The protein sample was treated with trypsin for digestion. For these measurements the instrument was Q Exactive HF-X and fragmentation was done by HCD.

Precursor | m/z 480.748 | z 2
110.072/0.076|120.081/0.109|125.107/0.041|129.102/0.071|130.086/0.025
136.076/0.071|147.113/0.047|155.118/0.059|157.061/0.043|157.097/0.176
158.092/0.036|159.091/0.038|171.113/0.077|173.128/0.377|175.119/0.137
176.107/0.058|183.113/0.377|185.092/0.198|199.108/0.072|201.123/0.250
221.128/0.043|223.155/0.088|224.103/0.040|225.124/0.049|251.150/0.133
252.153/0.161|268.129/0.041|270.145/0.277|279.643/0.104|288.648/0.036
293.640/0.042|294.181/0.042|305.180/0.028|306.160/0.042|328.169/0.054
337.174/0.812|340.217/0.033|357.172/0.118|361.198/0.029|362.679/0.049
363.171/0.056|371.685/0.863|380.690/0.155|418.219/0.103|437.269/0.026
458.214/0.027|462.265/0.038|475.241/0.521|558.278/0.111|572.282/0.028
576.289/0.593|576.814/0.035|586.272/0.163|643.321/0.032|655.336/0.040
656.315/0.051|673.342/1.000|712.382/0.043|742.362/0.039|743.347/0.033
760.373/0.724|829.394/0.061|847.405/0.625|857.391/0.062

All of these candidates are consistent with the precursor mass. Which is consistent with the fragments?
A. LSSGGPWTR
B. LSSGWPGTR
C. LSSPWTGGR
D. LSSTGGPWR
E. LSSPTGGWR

Option E, LSSPTGGWR.

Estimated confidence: near certain
What each peak is: y(1) = 175.119 | y(2) = 361.198 | y(3) = 418.219 | y(4) = 475.241 | y(5) = 576.289 | y(5)^2 = 288.648 | y(6) = 673.342 | y(6)^2 = 337.174 | y(7) = 760.373 | y(7)^2 = 380.690 | y(8) = 847.405 | b(2) = 201.123 | y(1)-NH3 = 158.092 | y(4)-NH3 = 458.214 | y(5)-H2O = 558.278 | y(5)-H2O^2 = 279.643 | y(6)-H2O = 655.336 | y(6)-NH3 = 656.315 | y(6)-H2O^2 = 328.169 | y(7)-H2O = 742.362 | y(7)-NH3 = 743.347 | y(7)-H2O^2 = 371.685 | y(8)-H2O = 829.394 | b(2)-H2O = 183.113 | b(3)-H2O = 270.145 | a(2) = 173.128 | int(SP-CO) = 157.097 | int(PT-CO) = 171.113 | int(SP) = 185.092 | int(PT) = 199.108 | Imm-W = 159.091